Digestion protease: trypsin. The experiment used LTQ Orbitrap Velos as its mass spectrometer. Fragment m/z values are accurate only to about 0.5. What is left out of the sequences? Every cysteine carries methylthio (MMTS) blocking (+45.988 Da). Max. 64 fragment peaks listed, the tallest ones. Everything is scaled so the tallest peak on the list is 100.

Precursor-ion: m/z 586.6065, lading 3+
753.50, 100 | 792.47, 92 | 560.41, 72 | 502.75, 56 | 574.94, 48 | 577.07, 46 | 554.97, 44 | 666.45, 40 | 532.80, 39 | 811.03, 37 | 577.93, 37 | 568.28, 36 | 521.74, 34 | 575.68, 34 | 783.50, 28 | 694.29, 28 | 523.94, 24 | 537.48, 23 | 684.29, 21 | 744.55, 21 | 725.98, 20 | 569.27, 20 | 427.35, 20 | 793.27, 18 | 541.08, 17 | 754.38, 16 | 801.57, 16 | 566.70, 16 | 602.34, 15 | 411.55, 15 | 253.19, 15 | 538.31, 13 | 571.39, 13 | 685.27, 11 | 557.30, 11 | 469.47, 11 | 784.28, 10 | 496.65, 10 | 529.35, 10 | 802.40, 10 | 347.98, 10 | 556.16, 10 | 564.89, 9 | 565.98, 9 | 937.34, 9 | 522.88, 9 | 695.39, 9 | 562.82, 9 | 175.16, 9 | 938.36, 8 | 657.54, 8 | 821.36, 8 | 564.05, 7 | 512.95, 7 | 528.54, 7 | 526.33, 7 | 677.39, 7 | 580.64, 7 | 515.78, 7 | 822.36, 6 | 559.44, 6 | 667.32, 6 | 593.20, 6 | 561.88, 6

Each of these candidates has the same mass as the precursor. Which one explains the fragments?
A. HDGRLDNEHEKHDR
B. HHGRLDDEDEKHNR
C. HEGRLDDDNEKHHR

Candidate A, HDGRLDNEHEKHDR. Matched b and y ions: 18 for A, 7 for B and 8 for C.

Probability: 0.99
Fragment annotation: [(175.16, "y1"), (427.35, "y3"), (554.97, "y4"), (684.29, "y5"), (821.36, "y6"), (532.80, "y8^2"), (753.50, "y12^2"), (502.75, "y12^3"), (811.03, "y13^2"), (541.08, "y13^3"), (253.19, "b2"), (694.29, "b6"), (347.98, "b6^2"), (937.34, "b8"), (469.47, "b8^2"), (602.34, "b10^2"), (666.45, "b11^2"), (792.47, "b13^2"), (677.39, "b6-17"), (593.20, "b10-18^2"), (725.98, "b12-18^2"), (783.50, "b13-18^2"), (580.64, "prec-18^3"), (556.16, "y4 isotope"), (685.27, "y5 isotope"), (695.39, "b6 isotope")]